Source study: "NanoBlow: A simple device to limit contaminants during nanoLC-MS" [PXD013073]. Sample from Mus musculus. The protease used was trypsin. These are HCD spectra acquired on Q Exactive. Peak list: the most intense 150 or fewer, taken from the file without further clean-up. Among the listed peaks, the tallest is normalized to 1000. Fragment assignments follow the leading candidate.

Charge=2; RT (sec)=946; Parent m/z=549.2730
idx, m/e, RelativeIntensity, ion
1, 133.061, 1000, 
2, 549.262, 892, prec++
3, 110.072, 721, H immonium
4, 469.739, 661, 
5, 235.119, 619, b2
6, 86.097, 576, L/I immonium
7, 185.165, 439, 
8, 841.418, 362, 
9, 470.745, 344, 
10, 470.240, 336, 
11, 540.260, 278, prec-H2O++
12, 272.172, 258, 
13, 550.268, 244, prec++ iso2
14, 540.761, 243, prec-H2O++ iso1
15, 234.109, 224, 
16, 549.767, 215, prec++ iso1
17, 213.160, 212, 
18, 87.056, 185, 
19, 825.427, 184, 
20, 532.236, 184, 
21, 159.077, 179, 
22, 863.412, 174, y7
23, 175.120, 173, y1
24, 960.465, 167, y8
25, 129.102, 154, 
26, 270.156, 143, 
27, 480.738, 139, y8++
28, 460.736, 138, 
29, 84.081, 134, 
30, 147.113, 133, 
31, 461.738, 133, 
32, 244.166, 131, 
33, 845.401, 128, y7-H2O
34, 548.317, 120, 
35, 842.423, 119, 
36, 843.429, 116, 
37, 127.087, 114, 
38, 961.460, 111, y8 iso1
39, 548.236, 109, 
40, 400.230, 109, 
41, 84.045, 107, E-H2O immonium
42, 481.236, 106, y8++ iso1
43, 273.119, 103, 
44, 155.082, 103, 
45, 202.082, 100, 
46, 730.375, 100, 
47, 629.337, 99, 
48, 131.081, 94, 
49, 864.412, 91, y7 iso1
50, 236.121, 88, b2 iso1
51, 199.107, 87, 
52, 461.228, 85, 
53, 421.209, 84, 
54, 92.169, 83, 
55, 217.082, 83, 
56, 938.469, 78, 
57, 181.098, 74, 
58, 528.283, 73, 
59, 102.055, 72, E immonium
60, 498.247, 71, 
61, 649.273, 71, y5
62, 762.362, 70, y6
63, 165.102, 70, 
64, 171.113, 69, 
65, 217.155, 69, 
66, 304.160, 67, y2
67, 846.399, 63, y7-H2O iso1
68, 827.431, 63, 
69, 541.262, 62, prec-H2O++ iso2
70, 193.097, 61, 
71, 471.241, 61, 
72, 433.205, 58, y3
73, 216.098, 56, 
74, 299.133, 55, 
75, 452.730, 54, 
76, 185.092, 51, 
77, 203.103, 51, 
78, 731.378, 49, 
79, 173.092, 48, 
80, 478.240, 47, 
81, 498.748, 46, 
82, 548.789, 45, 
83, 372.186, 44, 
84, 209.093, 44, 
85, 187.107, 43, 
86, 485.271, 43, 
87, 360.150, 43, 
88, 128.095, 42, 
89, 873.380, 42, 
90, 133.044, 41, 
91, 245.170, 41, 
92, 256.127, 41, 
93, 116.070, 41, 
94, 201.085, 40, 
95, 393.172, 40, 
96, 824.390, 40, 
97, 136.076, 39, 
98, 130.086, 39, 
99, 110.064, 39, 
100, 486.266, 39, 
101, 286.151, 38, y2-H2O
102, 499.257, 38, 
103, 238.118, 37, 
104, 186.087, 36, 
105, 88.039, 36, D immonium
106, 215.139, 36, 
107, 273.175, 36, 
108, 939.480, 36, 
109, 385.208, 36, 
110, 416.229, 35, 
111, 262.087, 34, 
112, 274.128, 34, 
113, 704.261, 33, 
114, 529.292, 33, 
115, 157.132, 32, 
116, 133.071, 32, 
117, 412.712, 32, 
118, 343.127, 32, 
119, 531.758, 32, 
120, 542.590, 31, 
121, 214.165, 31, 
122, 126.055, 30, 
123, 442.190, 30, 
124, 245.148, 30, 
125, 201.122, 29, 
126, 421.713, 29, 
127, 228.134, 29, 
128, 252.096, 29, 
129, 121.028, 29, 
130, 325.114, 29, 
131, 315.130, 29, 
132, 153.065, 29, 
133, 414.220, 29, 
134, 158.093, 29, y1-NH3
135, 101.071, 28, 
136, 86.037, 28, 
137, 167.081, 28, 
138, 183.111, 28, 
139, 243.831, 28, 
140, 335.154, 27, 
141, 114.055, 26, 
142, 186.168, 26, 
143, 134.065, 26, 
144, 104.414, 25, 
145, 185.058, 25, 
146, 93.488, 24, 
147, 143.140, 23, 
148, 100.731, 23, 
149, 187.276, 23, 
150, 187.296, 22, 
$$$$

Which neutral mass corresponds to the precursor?
M = (m/z − 1.00728) × 2 = 1096.531 Da.

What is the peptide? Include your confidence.
- HPTITDEER, 0.90

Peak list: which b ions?
b2.

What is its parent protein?
Vesicular glutamate transporter 2 (Slc17a6, Q8BLE7), residues 271 to 279.